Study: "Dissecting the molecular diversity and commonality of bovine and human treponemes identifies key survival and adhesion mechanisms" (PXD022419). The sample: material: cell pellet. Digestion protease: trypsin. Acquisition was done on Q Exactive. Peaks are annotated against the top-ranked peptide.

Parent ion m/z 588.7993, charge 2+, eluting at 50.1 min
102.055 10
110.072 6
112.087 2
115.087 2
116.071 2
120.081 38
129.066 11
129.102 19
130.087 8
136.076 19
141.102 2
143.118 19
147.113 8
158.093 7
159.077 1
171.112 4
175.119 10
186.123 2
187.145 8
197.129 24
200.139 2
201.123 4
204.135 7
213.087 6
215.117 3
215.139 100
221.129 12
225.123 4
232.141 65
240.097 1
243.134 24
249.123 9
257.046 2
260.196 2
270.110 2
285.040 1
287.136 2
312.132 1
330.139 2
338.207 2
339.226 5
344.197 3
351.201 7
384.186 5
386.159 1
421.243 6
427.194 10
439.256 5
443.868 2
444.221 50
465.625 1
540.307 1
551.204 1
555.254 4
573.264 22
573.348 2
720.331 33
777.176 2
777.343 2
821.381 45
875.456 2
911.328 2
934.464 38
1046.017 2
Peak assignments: y1 +R 175.12; y2 +G 232.14; y4 +PD 444.22; y5 +E 573.26; y5^2+ 287.14; y6 +F 720.33; y7 +T 821.38; y8 +L 934.46; b2 +EI 243.13; y1-NH3 158.09; y2-NH3 215.12; y3-NH3 330.14; y4-NH3 427.19; y5-H2O 555.25; b2-H2O 225.12; b3-H2O 338.21; b4-H2O 439.26; a1 102.06; a2 215.14; internal-PD 213.09; internal-TF-CO 221.13; internal-TF 249.12; internal-PDG 270.11; immonium R-NH3 112.09; immonium F 120.08
ID: EILTFEPDGR - high, 99%
PTMs: none
Calculated mass: 1175.5823 Da
Mass error: +1.5 ppm
Cleavages seen: 7 of 9
Measured neutral mass: 1175.584 Da
Residues the ladder does not order: E1-I2, P7-D8